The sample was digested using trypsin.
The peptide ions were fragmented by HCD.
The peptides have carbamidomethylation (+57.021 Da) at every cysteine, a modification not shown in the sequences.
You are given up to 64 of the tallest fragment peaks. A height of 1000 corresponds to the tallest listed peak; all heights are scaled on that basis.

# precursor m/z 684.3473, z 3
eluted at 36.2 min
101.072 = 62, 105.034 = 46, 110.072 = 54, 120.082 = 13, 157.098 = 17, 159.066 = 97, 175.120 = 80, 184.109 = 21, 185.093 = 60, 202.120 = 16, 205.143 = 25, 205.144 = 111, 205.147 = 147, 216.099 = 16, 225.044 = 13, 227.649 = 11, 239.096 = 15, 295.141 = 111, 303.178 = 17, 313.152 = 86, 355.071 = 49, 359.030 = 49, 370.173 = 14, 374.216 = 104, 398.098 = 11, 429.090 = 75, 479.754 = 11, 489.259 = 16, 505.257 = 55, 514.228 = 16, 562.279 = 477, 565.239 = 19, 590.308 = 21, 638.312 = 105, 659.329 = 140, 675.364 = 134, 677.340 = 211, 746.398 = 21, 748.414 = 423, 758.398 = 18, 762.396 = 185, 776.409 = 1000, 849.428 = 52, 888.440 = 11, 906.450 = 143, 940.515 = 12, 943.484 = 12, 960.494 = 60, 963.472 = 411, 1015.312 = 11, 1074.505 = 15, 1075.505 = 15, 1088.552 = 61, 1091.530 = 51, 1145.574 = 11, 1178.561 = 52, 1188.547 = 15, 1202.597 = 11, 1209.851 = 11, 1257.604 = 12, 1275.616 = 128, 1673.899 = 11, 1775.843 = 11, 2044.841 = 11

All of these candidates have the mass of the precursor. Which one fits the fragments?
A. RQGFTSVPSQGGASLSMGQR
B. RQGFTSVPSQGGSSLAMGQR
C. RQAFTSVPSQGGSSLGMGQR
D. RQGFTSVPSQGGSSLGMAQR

D
In terms of matched b and y ions, the counts are 17 for A, 20 for B, 2 for C and 22 for D.

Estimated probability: 99%
Annotation: 776.409: b7, 562.279: y5, 748.414: a7, 963.472: y10, 677.340: b6, 762.396: y7, 906.450: y9, 659.329: b6-H2O, 675.364: y6, 1275.616: y13, 295.141: int. PSQ-H2O, 638.312: y13^2+, 374.216: y3, 313.152: int. PSQ, 175.120: y1, 101.072: imm(Q), 1088.552: b10, 185.093: int. PS, 960.494: b9, 505.257: y4, 1178.561: y12, 849.428: y8, 1091.530: y11, 590.308: b5, 758.398: b7-H2O, 157.098: int. PS-CO, 303.178: y2, 514.228: int. PSQGGS, 489.259: b4, 216.099: int. SQ, 1075.505: y11-NH3 isotope, 1074.505: y11-NH3, 370.173: int. PSQG, 120.082: imm(F), 1257.604: y13-H2O, 1145.574: b11, 1202.597: b12, 888.440: y9-H2O